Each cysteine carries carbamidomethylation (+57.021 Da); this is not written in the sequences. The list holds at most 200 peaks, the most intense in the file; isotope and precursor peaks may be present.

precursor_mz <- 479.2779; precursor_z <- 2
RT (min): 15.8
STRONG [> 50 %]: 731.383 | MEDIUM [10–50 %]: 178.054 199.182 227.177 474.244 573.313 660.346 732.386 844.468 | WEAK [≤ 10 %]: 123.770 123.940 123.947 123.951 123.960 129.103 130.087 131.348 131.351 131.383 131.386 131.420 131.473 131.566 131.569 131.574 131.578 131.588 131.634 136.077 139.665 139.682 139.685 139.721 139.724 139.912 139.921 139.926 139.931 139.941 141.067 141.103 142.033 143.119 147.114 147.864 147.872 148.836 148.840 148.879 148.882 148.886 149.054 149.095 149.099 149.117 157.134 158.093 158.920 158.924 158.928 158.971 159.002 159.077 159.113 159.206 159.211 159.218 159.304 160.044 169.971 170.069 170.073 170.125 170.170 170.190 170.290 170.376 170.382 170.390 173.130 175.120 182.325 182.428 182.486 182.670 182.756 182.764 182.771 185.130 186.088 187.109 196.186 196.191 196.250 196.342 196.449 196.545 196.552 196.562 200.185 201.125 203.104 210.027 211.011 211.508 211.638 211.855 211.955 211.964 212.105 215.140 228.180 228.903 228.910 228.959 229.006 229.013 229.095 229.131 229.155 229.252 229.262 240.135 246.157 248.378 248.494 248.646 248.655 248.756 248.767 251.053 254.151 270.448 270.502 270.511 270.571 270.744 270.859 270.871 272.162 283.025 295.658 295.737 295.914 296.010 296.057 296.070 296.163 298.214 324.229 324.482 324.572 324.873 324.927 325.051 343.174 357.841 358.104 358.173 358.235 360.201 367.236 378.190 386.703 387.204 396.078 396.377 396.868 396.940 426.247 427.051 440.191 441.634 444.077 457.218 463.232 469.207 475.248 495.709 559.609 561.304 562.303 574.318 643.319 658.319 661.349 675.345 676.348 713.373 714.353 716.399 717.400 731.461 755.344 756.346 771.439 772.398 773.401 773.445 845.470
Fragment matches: 141.07 (internal AS-H2O), 157.13 (internal LA-CO), 158.09 (y1-NH3), 159.08 (internal AS), 159.11 (internal SV-CO), 175.12 (y1), 185.13 (internal LA), 186.09 (internal NA), 187.11 (internal SV), 199.18 (a2), 200.19 (a2 isotope), 227.18 (b2), 228.18 (b2 isotope), 229.10 (internal NN), 229.13 (y2-NH3), 246.16 (y2), 254.15 (internal LAS-H2O), 272.16 (internal LAS), 298.21 (b3), 343.17 (y3-NH3), 360.20 (y3), 367.24 (b4-H2O), 457.22 (y4-NH3), 474.24 (y4), 475.25 (y4 isotope), 573.31 (y5), 574.32 (y5 isotope), 643.32 (y6-NH3), 660.35 (y6), 661.35 (y6 isotope), 713.37 (y7-H2O), 714.35 (y7-NH3), 731.38 (y7), 732.39 (y7 isotope), 844.47 (y8), 845.47 (y8 isotope)
Likeliest peptide: LLASVNNAR, probability 99%
PTMs: none
Chemical formula: C40H72N14O13
Monoisotopic mass: 956.5403 Da
Precursor mass error: +1.0 ppm
Bond coverage: 8 of 8
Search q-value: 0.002
Species: Kuenenia stuttgartiensis
Cleavage: one end was not made by the enzyme

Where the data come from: The sample is from Candidatus Kuenenia stuttgartensis. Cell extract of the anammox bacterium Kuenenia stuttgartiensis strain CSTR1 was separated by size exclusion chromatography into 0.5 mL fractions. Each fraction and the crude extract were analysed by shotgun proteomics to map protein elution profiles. Sample details: run type: fraction series; strain: CSTR1; material: cell extract; extract: size exclusion fraction F17 (0.5 mL); fraction: F17. Protein cleavage by trypsin. Fragmentation: HCD; instrument: Orbitrap Fusion.